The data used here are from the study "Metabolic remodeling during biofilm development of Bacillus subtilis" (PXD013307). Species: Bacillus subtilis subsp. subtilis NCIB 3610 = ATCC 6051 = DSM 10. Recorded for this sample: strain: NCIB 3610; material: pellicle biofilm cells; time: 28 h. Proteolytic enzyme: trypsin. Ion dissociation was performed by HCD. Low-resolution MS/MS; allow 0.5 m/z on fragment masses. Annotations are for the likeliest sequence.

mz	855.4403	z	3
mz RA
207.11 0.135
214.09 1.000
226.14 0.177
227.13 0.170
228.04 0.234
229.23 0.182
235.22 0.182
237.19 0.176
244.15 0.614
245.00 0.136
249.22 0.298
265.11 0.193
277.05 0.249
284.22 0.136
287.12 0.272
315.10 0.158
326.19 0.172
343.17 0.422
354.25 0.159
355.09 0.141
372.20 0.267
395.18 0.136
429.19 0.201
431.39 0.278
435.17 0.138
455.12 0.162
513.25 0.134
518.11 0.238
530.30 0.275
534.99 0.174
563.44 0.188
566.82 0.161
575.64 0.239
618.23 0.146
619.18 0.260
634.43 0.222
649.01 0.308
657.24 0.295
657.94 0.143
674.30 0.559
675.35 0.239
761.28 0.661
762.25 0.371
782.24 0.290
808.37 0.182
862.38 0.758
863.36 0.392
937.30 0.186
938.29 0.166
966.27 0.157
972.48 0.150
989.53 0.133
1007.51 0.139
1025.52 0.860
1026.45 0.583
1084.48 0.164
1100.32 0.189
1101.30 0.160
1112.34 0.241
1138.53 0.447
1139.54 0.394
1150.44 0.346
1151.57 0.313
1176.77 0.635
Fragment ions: y2 (244.15); y3 (372.20); y4 (429.19); y5 (530.30); y7 (674.30); y8 (761.28); y9 (862.38); y10 (1025.52); y11 (1138.53); b2 (214.09); b3 (343.17); b12 (1150.44); b12^2 (575.64); y2-H2O (226.14); b12-H2O^2 (566.82); a3 (315.10); y5-NH3 or y10^2 (513.25); b13^2 or y7-NH3 (657.24); y7 iso1 (675.35); y8 iso1 (762.25); y9 iso1 (863.36); y10 iso1 (1026.45); y11 iso1 (1139.54); b12 iso1 (1151.57)
Plausible peptides:
1) NVESSAGPHSLAYIIYTSGSTGKPK | almost certain, 99%
Modified residues: none
Formula: C113H178N30O38
Error: +2.8 ppm
Matched intensity: 55%
Bonds covered: 12 of 24
Protein match: Plipastatin synthase subunit C (ppsC, P39847)
Protein's organism: Bacillus subtilis
Observed mass: 2563.299 Da